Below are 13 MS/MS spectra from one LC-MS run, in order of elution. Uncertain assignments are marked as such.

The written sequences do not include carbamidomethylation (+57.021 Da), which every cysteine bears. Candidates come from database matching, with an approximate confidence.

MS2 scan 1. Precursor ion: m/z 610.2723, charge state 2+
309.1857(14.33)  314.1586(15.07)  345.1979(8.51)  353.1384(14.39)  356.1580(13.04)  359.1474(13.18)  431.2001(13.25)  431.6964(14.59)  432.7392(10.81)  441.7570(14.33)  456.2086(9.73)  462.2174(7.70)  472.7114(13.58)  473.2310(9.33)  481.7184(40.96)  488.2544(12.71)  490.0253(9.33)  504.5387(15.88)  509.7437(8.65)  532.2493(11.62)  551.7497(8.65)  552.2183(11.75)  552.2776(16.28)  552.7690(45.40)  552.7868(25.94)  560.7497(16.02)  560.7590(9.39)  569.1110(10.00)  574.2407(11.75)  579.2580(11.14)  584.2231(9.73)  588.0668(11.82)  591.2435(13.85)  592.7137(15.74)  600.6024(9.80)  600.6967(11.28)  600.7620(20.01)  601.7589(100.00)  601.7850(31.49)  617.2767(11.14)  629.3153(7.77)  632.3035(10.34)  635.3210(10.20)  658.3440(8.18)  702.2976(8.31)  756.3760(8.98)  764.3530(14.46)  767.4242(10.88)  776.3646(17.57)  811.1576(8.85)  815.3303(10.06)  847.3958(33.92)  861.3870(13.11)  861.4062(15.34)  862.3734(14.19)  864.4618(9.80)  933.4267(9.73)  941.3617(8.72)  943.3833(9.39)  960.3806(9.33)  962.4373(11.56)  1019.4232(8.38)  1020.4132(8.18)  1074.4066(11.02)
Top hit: EGTAPSENGETK (confidence 25%) or anything else (confidence 75%)
Precursor neutral mass: 1218.530 Da
Identified fragments: 601.7589 = p-NH3++; 764.3530 = y7+; 431.2001 = y8++; 861.3870 = y8+; 456.2086 = b5+

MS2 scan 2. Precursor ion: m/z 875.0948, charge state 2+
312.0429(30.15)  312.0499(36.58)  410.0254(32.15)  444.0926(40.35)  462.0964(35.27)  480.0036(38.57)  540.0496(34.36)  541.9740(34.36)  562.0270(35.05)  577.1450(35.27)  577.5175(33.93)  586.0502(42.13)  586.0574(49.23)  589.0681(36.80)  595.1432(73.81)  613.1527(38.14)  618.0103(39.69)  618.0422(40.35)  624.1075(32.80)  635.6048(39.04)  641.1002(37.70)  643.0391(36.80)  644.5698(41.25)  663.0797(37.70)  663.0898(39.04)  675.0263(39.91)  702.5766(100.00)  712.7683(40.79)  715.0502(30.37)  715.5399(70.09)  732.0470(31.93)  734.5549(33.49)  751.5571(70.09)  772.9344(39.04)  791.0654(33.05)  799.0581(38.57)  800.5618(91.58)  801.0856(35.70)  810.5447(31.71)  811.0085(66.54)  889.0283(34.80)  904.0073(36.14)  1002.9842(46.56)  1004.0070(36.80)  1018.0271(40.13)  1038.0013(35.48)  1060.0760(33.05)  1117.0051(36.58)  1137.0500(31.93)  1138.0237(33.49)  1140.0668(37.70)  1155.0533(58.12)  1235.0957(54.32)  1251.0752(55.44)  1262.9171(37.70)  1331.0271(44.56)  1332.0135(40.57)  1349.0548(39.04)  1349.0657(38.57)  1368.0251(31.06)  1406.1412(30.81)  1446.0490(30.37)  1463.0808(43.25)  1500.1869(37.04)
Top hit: no reliable match
Precursor neutral mass: 1748.175 Da

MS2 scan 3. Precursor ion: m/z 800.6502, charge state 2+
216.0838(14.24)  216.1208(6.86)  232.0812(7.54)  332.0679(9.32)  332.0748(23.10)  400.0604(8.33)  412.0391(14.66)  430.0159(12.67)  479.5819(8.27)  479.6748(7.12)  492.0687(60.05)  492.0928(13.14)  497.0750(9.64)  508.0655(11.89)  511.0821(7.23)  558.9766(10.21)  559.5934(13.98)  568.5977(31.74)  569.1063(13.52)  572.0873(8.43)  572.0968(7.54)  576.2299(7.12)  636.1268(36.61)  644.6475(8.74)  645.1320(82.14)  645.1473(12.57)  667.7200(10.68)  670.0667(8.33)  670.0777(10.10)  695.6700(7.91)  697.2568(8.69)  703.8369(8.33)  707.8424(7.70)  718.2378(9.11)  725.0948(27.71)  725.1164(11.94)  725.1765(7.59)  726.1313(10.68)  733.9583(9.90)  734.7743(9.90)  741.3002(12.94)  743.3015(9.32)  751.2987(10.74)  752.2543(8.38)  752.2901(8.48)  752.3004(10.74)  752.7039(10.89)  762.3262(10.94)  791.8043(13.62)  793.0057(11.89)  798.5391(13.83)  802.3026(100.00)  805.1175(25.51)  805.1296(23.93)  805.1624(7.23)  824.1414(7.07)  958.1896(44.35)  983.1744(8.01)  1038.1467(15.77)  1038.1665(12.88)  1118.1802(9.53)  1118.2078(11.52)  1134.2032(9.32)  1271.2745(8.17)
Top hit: no reliable match
Precursor neutral mass: 1599.286 Da

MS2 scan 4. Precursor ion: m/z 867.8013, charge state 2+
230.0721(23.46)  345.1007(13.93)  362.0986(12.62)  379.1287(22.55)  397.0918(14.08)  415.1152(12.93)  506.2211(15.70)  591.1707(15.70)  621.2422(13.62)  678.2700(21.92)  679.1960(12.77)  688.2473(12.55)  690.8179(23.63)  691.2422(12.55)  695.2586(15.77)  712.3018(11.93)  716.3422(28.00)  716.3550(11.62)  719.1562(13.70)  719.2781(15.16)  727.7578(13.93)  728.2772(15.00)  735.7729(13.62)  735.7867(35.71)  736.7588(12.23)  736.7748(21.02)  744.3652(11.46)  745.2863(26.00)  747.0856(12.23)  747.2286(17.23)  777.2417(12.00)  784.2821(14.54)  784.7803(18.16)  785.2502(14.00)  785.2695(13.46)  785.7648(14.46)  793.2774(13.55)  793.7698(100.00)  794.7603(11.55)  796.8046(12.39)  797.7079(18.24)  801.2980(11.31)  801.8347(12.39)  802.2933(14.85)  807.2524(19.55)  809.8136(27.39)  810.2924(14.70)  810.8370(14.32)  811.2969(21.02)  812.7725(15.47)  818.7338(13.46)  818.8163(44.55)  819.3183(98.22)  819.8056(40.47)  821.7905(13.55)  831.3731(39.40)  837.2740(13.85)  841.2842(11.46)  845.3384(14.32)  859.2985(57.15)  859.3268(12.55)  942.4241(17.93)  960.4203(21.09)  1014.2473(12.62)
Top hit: none found
Precursor neutral mass: 1733.588 Da

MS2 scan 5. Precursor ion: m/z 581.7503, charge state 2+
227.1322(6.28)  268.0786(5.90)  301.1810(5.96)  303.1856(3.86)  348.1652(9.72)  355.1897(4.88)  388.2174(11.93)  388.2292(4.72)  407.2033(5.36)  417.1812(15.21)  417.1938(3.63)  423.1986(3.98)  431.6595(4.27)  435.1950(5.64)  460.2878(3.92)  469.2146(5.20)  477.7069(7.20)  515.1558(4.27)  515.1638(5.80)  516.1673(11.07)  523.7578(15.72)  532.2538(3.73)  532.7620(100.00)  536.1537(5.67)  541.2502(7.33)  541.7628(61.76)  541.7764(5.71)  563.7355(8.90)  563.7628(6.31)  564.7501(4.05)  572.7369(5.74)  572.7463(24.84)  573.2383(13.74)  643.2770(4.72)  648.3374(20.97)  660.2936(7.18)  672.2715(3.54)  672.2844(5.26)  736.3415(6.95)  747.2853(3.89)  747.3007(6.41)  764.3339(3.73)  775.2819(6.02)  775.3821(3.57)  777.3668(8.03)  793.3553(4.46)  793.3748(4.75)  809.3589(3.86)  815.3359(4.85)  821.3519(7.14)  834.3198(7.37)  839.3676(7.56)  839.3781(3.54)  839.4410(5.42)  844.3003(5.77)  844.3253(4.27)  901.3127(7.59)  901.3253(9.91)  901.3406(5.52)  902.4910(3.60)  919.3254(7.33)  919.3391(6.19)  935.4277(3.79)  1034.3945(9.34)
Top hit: none found
Precursor neutral mass: 1161.486 Da

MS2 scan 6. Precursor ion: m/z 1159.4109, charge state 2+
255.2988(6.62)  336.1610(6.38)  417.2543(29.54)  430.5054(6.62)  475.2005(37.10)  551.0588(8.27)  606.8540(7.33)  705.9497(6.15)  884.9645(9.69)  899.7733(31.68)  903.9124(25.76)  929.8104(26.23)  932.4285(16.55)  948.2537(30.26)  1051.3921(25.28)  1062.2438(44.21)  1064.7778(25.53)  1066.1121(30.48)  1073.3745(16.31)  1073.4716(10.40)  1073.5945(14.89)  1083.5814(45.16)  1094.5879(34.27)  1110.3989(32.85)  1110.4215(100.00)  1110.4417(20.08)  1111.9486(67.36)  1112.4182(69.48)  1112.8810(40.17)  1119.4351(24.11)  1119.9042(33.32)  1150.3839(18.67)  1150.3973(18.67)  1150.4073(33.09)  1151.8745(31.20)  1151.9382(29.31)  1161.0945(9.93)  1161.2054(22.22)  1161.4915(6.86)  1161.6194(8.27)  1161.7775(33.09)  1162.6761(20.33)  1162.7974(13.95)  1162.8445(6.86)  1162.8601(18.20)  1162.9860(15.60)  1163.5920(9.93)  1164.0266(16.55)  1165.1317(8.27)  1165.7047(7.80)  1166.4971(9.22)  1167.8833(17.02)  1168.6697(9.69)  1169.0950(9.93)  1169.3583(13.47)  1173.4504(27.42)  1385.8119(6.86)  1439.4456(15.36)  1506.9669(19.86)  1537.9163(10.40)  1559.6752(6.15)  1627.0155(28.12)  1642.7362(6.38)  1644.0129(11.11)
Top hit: no peptide assigned
Precursor neutral mass: 2316.807 Da

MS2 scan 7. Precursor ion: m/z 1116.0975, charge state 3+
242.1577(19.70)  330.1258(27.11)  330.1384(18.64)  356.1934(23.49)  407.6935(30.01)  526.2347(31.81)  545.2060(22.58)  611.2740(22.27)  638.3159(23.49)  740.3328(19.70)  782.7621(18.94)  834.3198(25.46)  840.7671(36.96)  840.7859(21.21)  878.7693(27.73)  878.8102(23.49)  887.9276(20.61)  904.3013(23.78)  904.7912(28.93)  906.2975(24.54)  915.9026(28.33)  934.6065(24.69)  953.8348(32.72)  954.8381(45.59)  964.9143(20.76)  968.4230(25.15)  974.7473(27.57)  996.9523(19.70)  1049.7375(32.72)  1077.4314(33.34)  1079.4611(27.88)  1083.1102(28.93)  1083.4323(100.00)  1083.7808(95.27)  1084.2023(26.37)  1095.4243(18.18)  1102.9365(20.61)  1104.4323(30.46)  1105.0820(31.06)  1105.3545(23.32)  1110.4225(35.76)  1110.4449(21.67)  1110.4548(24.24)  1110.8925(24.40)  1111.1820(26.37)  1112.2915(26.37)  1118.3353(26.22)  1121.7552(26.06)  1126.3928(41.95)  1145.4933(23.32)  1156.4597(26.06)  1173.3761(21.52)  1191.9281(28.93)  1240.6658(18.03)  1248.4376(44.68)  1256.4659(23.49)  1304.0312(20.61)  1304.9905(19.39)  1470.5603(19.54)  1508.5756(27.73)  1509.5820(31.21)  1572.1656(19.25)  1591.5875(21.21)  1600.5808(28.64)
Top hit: no peptide assigned
Precursor neutral mass: 3345.271 Da

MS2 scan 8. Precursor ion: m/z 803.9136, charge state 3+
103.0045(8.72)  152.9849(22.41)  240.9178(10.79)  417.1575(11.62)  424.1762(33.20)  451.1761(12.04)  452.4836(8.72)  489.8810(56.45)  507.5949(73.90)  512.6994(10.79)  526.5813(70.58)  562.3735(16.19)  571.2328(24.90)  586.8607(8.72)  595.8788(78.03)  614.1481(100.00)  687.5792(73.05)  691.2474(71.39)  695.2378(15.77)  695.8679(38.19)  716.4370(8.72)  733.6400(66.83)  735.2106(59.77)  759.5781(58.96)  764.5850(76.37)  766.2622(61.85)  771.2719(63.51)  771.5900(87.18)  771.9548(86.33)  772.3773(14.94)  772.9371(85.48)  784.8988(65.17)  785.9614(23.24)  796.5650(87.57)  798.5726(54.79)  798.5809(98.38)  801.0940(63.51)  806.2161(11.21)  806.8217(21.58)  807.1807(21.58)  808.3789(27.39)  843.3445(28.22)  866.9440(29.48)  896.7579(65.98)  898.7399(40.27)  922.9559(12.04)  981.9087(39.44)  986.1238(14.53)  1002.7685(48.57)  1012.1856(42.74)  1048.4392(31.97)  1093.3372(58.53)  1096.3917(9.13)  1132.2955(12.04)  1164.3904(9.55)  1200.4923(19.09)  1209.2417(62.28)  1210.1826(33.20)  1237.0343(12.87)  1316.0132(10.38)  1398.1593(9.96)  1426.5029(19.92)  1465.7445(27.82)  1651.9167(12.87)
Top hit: not identified
Precursor neutral mass: 2408.719 Da

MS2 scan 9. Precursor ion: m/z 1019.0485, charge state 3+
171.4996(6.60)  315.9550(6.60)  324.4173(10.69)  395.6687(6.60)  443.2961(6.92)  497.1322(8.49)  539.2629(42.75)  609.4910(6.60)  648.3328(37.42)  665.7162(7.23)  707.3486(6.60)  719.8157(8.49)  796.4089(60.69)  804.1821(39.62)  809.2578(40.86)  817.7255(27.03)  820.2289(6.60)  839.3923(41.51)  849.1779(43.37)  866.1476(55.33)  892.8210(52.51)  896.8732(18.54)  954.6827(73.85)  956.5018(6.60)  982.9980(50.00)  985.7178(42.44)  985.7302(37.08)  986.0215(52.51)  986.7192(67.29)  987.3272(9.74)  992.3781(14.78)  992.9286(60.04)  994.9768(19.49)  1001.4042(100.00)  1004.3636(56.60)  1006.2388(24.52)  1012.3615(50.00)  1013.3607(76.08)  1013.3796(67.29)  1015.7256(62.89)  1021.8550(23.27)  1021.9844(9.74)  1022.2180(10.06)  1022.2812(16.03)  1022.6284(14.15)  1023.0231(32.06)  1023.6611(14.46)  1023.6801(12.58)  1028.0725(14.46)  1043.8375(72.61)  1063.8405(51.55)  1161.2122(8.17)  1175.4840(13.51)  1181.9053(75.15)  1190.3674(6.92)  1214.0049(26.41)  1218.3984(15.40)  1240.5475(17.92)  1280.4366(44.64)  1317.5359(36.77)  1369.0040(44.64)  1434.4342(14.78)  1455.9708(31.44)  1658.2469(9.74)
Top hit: unassigned
Precursor neutral mass: 3054.124 Da

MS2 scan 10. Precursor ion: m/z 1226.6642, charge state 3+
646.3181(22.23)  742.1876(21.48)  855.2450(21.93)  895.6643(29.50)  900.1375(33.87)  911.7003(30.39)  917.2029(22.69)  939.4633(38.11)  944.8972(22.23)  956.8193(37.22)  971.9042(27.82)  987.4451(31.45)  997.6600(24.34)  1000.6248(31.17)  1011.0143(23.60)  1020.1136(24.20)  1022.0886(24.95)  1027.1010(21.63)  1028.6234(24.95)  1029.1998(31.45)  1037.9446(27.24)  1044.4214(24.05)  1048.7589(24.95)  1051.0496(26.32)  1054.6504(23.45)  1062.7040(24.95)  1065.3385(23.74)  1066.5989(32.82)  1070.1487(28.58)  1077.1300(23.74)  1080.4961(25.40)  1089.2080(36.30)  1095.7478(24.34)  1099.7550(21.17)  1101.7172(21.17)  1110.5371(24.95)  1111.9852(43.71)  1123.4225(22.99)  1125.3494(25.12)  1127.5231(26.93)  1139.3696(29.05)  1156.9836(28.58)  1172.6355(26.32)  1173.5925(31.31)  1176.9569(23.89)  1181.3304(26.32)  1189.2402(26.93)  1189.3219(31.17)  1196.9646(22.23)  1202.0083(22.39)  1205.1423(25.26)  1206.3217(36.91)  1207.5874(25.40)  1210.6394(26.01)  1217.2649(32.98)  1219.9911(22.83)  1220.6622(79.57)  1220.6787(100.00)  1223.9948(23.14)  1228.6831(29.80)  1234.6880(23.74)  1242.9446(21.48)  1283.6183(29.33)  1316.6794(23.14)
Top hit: unidentified
Precursor neutral mass: 3676.971 Da

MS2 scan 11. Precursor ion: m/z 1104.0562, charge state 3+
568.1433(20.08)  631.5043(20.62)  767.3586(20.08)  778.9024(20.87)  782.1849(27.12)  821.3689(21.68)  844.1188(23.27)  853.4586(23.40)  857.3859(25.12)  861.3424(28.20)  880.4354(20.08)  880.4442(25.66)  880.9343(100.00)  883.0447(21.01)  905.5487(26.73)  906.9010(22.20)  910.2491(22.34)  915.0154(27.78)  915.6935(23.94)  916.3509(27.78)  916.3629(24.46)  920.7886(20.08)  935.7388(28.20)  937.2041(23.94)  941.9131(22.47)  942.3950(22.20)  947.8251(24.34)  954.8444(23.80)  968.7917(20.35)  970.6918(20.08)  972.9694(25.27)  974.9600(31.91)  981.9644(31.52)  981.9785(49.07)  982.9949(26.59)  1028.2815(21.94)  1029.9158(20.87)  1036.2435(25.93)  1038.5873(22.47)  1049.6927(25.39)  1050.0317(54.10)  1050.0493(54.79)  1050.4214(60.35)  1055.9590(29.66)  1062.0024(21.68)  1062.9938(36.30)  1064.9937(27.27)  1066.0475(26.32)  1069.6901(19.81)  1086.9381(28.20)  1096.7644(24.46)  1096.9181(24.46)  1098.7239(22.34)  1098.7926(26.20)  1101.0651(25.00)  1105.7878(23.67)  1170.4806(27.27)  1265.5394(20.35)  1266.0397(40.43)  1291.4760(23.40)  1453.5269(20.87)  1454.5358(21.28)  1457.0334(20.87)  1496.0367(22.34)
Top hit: no confident match
Precursor neutral mass: 3309.147 Da

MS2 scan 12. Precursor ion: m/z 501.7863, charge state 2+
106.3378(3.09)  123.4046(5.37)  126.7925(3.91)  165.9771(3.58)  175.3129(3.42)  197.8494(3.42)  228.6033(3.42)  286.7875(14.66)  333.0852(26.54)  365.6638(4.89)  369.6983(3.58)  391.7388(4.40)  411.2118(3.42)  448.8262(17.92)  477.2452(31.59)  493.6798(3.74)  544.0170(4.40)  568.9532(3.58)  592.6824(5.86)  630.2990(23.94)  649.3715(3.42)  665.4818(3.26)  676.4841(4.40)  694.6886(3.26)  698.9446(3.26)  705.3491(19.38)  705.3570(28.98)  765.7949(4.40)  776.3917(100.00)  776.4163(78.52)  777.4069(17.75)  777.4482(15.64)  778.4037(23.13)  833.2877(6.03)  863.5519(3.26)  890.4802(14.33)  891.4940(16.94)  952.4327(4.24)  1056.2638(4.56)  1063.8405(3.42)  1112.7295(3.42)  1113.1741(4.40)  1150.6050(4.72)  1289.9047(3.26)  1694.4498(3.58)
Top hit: ILALDCGLK (confidence 40%) or anything else (confidence 60%)
Precursor neutral mass: 1001.558 Da
Identified fragments: 776.3917 = y7+; 477.2452 = y4+; 705.3570 = y6+; 333.0852 = int. DCG

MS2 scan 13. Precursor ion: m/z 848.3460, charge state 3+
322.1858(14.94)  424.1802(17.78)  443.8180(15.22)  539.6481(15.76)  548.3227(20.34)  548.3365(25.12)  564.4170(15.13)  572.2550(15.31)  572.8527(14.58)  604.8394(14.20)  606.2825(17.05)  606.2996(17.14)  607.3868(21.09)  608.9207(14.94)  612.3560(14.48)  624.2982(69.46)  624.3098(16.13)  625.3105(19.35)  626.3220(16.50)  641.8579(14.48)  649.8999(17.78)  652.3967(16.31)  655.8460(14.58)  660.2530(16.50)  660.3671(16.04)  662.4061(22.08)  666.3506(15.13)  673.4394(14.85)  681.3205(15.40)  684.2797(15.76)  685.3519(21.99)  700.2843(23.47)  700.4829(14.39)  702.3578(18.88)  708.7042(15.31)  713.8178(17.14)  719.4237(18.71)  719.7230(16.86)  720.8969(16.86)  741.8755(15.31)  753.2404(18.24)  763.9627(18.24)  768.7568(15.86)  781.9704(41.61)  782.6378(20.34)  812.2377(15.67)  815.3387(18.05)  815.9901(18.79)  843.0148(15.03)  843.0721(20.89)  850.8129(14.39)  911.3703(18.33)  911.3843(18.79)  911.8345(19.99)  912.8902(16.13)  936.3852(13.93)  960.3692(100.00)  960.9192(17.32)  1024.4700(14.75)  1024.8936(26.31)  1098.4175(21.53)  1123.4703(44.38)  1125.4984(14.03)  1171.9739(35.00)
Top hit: unidentified
Precursor neutral mass: 2542.016 Da

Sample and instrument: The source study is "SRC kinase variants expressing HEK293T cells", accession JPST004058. Sample species: Homo sapiens. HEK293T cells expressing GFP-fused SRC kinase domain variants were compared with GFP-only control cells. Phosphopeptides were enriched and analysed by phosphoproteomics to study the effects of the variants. Sample conditions: strain: HEK293T; material: cell lysate; extract: TiO2 phosphopeptide enrichment. Proteolysis: trypsin.